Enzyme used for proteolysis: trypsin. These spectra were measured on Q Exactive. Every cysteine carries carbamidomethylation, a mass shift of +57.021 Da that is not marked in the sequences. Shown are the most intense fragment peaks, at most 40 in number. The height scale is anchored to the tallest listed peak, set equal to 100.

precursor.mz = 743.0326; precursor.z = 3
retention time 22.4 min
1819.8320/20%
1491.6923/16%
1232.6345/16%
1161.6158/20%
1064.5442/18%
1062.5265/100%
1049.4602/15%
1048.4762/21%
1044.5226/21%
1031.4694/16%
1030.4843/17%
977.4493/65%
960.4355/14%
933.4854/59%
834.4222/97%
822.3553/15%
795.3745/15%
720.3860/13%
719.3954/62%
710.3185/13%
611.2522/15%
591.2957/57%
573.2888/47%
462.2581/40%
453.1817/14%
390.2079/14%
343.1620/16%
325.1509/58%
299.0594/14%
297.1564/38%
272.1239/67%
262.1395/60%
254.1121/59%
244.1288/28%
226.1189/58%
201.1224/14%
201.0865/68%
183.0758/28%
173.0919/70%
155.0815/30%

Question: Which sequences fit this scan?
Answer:
1) EAAALGSHGNSAVEVDKETVDK 99%

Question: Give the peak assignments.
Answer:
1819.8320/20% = n/a
1491.6923/16% = b16-NH3
1232.6345/16% = y11
1161.6158/20% = y10
1064.5442/18% = n/a
1062.5265/100% = y9
1049.4602/15% = b12-NH3
1048.4762/21% = b12-H2O
1044.5226/21% = y9-H2O
1031.4694/16% = n/a
1030.4843/17% = n/a
977.4493/65% = b11-H2O
960.4355/14% = n/a
933.4854/59% = y8
834.4222/97% = y7
822.3553/15% = n/a
795.3745/15% = n/a
720.3860/13% = n/a
719.3954/62% = y6
710.3185/13% = n/a
611.2522/15% = n/a
591.2957/57% = y5
573.2888/47% = y5-H2O
462.2581/40% = y4
453.1817/14% = n/a
390.2079/14% = n/a
343.1620/16% = b4
325.1509/58% = b4-H2O
299.0594/14% = n/a
297.1564/38% = n/a
272.1239/67% = b3
262.1395/60% = y2
254.1121/59% = b3-H2O
244.1288/28% = a3
226.1189/58% = n/a
201.1224/14% = TV internal
201.0865/68% = b2
183.0758/28% = b2-H2O
173.0919/70% = a2
155.0815/30% = n/a

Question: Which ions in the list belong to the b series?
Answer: b2, b3 and b4.